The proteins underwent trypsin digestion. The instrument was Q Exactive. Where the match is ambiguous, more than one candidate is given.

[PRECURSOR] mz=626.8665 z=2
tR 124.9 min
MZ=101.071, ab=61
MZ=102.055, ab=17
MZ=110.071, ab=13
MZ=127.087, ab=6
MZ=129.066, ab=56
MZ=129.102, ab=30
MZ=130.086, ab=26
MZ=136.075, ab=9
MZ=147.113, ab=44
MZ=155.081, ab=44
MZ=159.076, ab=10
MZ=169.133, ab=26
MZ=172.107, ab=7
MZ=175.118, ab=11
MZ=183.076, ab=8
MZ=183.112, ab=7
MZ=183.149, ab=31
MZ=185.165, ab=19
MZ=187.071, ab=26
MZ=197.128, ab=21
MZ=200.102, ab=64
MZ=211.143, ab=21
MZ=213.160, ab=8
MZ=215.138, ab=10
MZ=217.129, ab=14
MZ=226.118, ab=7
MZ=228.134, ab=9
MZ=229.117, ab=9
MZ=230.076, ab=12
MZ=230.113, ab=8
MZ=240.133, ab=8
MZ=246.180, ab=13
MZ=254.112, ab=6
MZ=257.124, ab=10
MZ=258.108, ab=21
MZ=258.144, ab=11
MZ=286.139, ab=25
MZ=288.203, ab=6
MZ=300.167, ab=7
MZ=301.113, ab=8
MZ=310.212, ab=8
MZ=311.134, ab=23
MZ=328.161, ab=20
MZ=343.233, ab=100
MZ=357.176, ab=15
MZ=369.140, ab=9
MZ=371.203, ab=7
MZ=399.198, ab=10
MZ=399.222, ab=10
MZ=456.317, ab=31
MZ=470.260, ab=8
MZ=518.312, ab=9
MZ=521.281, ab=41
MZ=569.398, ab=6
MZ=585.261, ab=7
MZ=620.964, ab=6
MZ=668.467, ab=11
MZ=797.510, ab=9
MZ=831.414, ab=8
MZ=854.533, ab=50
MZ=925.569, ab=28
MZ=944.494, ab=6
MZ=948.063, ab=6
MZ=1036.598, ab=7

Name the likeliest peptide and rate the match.
1. AGAQAGEVILPVK, 99%

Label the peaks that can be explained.
101.071 [a2] | 102.055 [immonium E] | 129.066 [b2] | 129.102 [y1-H2O] | 130.086 [y1-NH3] | 147.113 [y1] | 159.076 [int(GE-CO)] | 169.133 [int(PV-CO)] | 172.107 [a3] | 183.149 [int(LP-CO)] | 185.165 [int(VI-CO)] | 187.071 [int(GE)] | 197.128 [int(PV)] | 200.102 [b3] | 211.143 [int(LP)] | 213.160 [int(VI)] | 229.117 [int(EV)] | 246.180 [y2] | 257.124 [int(GAQ)] | 258.108 [int(AGE)] | 286.139 [int(GEV)] | 300.167 [a4] | 310.212 [int(LPV)] | 311.134 [b4-NH3] | 328.161 [b4] | 343.233 [y3] | 357.176 [int(AGEV)] | 371.203 [a5] | 399.198 [b5] | 399.222 [int(GEVI)] | 456.317 [y4] | 518.312 [y10-H2O²⁺] | 569.398 [y5] | 585.261 [b7] | 668.467 [y6] | 797.510 [y7] | 854.533 [y8] | 925.569 [y9] | 1036.598 [y10-NH3]

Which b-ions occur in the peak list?
b2, b3, b4, b5 and b7.